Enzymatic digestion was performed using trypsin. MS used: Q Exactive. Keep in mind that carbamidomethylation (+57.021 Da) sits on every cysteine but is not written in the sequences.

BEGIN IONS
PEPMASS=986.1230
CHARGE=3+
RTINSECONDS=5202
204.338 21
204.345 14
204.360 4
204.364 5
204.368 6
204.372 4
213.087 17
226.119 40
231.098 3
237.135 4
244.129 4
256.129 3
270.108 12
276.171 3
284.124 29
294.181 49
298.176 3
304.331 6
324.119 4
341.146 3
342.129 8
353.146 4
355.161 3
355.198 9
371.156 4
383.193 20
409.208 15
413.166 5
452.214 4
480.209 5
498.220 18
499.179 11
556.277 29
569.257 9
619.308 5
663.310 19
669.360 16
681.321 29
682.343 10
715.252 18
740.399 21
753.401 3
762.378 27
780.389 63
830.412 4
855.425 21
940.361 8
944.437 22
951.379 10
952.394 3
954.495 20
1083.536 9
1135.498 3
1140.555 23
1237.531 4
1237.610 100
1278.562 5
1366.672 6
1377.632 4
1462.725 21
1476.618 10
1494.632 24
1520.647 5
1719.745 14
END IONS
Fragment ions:
| m/z | ion |
|---|---|
| 294.181 | y2 |
| 409.208 | y3 |
| 556.277 | y4 |
| 669.360 | y5 |
| 740.399 | y6 |
| 855.425 | y7 |
| 954.495 | y8 |
| 1083.536 | y9 |
| 1140.555 | y10 |
| 1237.610 | y11 |
| 619.308 | y11++ |
| 1462.725 | y14 |
| 231.098 | b2 |
| 681.321 | b6 |
| 780.389 | b7 |
| 1278.562 | b12 |
| 1494.632 | b14 |
| 1719.745 | b17 |
| 276.171 | y2-H2O |
| 213.087 | b2-H2O |
| 342.129 | b3-H2O |
| 413.166 | b4-H2O |
| 663.310 | b6-H2O |
| 762.378 | b7-H2O |
| 1476.618 | b14-H2O |
| 1135.498 | b23-H2O++ |
| 226.119 | internal-PGA |
| 237.135 | internal-HV |
| 270.108 | internal-DPG |
| 284.124 | internal-PGE |
| 341.146 | internal-DPGA |
| 355.161 | internal-APGE |
| 371.156 | internal-TDPG |
| 383.193 | internal-PGEV |
| 498.220 | internal-PGEVD |
| 499.179 | internal-PDNGD |
| 569.257 | internal-PGEVDA |
Top candidate: ETEAIHVPDNGDTDPGAPGEVDAIFDFK
Match confidence: 0.99
Chemical formula: C129H190N32O48; Precursor mass error: +2.1 ppm; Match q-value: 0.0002; Measured neutral mass: 2955.347 Da; Order not shown by the fragments: E1-T2, E3-H6, P8-D12, T13-D14, P15-A17, F27-K28